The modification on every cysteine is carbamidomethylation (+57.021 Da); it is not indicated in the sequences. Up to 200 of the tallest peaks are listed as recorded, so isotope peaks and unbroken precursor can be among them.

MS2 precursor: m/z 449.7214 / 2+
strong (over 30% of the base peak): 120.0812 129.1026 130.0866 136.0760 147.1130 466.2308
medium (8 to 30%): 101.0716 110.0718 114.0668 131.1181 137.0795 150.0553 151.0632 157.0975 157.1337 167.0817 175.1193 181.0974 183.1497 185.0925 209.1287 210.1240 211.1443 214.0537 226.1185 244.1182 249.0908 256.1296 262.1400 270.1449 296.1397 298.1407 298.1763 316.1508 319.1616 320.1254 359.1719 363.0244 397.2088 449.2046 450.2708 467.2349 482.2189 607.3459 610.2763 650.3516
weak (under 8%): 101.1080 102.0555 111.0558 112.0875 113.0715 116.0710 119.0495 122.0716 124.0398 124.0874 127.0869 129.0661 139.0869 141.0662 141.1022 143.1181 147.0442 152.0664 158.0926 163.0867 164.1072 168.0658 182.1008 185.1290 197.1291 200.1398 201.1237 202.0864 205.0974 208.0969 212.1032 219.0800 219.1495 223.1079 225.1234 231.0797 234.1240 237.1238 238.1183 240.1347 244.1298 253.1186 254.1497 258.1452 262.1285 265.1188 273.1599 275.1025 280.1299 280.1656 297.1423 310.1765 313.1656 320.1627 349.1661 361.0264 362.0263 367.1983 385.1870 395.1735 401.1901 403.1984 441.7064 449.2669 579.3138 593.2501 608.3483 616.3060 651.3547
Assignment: TM(ox)AIFGDK, almost certain, 99%
Mods: oxidation on M2
Elemental formula: C39H63N9O13S
Theoretical neutral mass: 897.4266 Da
Precursor mass error: +1.8 ppm
Protein match: Pro-epidermal growth factor (Egf, P07522)
Location: 252-259
Measured neutral mass: 897.428 Da
Peptide ends: one end was not made by the enzyme
Fragment matches:
- 129.1026: y(1)-18
- 147.1130: y(1)
- 120.0812: imm F
- 466.2308: y(4)
- 130.0866: y(1)-17
- 319.1616: y(3)
- 650.3516: y(6)
- 185.0925: b(2)-64
- 256.1296: b(3)-64
- 320.1254: b(3)
- 262.1400: y(2)
- 249.0908: b(2)
- 467.2349: y(4) isotope
- 579.3138: y(5)
- 651.3547: y(6) isotope
- 320.1627: y(3) isotope
- 231.0797: b(2)-18
- 101.1080: imm K
- 244.1298: y(2)-18

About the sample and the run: The sample originates from Rattus norvegicus. The sample: method: nanoLC-MS/MS, data-dependent acquisition, label-free. The proteins were cleaved with trypsin.